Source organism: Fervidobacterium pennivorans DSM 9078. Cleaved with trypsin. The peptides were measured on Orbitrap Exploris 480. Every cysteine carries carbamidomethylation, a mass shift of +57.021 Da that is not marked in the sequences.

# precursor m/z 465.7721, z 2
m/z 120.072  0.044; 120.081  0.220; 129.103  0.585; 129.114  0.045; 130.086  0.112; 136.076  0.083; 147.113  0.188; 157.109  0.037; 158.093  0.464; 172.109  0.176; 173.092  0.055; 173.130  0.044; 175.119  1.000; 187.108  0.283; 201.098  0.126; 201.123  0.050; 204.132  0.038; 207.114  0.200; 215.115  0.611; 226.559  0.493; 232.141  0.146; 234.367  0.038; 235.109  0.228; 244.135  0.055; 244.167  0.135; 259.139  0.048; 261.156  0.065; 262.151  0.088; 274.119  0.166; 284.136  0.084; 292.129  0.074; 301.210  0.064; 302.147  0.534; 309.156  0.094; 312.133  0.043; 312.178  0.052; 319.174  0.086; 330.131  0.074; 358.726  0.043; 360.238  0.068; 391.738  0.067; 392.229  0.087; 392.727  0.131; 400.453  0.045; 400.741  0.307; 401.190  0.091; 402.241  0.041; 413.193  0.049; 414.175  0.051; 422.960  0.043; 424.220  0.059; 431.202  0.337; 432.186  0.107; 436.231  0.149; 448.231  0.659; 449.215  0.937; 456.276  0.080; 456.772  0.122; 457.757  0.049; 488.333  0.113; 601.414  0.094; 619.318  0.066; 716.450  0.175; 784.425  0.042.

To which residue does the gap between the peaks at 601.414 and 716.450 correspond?
The gap comes to 115.036. The residue that fits is aspartate (D), residue mass 115.027.

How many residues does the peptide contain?
Peptide length = 8 residues.

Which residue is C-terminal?
R = arginine.

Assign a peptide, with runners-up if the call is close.
  DVDLKGKR: 95%

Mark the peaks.
175.119 y1, 360.238 y3, 488.333 y4, 601.414 y5, 301.210 y5++, 716.450 y6, 358.726 y6++, 330.131 b3, 157.109 y1-H2O, 158.093 y1-NH3, 187.108 a2, 456.772 precursor-H2O++, 129.114 imm. R

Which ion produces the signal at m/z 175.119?
m/z: 175.119 | Ion: y1 | Description: the last residue (R), charge 1+

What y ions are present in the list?
y1, y3, y4, y5 and y6.

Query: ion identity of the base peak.
Ion: y1. m/z: 175.119. Corresponds to the last residue (R), charge 1+.

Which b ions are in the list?
b3.